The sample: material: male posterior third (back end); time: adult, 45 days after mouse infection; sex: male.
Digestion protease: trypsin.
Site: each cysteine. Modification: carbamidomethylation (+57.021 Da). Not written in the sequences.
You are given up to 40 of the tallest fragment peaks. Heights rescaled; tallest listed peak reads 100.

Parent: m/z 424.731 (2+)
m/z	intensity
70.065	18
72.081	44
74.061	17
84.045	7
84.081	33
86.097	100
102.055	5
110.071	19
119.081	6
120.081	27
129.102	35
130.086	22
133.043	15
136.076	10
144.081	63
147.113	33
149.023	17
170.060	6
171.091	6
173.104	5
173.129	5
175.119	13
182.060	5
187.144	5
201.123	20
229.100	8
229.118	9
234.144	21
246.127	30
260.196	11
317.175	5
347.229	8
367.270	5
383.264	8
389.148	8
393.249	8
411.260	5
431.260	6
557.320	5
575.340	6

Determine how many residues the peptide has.
7 amino acid residues.

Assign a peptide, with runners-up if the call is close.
{"CLDILSK": "almost certain"}

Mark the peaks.
147.113: y1
234.144: y2
347.229: y3
575.340: y5
389.148: b3
129.102: y1-H2O
130.086: y1-NH3
133.043: a1
246.127: a2
84.081: imm K-NH3
86.097: imm L/I

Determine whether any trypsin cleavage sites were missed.
Missed sites: 0.

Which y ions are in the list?
y1, y2, y3 and y5.